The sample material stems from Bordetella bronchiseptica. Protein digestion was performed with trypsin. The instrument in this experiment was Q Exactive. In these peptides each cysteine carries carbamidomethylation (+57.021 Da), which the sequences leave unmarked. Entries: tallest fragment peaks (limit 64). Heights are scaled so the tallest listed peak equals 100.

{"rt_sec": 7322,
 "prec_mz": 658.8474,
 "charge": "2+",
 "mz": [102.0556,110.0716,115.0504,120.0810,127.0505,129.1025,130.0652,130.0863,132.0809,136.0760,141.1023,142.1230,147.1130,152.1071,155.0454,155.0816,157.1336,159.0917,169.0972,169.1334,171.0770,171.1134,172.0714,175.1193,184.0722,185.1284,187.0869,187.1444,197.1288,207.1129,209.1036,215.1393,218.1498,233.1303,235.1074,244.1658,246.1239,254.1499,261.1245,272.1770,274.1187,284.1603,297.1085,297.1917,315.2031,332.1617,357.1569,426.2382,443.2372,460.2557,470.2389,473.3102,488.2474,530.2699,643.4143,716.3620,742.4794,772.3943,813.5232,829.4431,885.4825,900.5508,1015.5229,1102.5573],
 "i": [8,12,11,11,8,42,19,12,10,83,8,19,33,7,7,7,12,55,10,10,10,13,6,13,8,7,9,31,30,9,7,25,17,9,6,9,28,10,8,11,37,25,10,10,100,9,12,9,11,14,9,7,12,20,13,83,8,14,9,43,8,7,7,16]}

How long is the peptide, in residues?
The peptide is 13 residues long.

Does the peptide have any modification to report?
No, none.

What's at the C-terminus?
Lysine, i.e. K.

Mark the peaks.
102.0556 (immonium E), 129.1025 (y1-18), 130.0863 (y1-17), 141.1023 (internal PA-28), 147.1130 (y1), 159.0917 (immonium W), 169.0972 (internal PA), 171.1134 (internal LG), 187.1444 (a2), 197.1288 (b2-18), 215.1393 (b2), 218.1498 (y2), 246.1239 (internal SW-28), 274.1187 (internal SW), 284.1603 (b3-18), 297.1917 (y3-18), 315.2031 (y3), 426.2382 (y4-18), 460.2557 (a4), 470.2389 (b4-18), 488.2474 (b4), 716.3620 (y8), 829.4431 (y9), 1015.5229 (y10), 1102.5573 (y11)

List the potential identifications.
{"LTSWLGGSAEPAK": 0.99}
Likely interfering peptide: GGSDTSAVAVAAAIK, charge 2, m/z 659.35; its peaks: 115.0504 (b2), 473.3102 (y5), 643.4143 (y7), 742.4794 (y8), 813.5232 (y9), 900.5508 (y10)